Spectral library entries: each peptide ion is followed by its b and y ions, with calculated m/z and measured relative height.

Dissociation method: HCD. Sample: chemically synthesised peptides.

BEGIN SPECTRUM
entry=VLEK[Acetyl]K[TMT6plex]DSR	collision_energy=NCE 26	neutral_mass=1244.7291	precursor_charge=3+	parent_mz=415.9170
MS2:
175.119:2 <y1>
213.160:10 <b2>
262.151:14 <y2>
367.722:7 <y4++>
377.178:2 <y3>
452.774:16 <y5++>
492.800:1 <b6++>
517.296:100 <y6++>
573.838:49 <y7++>
END SPECTRUM

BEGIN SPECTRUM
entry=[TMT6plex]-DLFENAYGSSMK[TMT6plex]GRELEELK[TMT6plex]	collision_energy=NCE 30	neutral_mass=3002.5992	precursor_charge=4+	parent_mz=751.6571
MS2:
345.197:98 <b1>
376.276:100 <y1>
458.281:64 <b2>
489.360:49 <y2>
564.336:6 <y10+++>
573.340:9 <y7++>
593.346:9 <y11+++>
601.851:12 <y8++>
605.350:67 <b3>
618.402:29 <y3>
622.357:23 <y12+++>
641.364:19 <y13+++>
672.352:15 <b14+++>
695.719:24 <y14+++>
715.366:10 <b15+++>
719.398:26 <y15+++>
734.392:98 <b4>
757.412:36 <y16+++>
780.480:10 <y9++>
796.075:14 <b17+++>
800.426:14 <y17+++>
839.089:10 <b18+++>
846.000:14 <y10++>
848.435:58 <b5>
849.449:42 <y18+++>
860.529:13 <y5>
887.144:20 <y19+++>
889.516:17 <y11++>
919.472:56 <b6>
933.032:10 <y12++>
961.543:74 <y13++>
989.572:12 <y6>
1043.074:34 <y14++>
END SPECTRUM

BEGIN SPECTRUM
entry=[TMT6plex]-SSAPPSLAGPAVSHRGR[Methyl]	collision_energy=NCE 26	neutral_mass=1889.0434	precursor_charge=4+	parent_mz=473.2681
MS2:
298.507:2 <y8+++>
317.514:1 <y9+++>
398.730:1 <y7++>
404.234:4 <b2>
440.249:4 <y13+++>
447.257:24 <y8++>
472.600:39 <y14+++>
475.271:100 <b3>
475.768:64 <y9++>
511.286:77 <y10++>
525.290:3 <y16+++>
567.828:21 <y11++>
572.324:3 <b4>
611.344:35 <y12++>
659.871:50 <y13++>
708.397:1 <y14++>
756.409:13 <b6>
869.493:1 <b7>
END SPECTRUM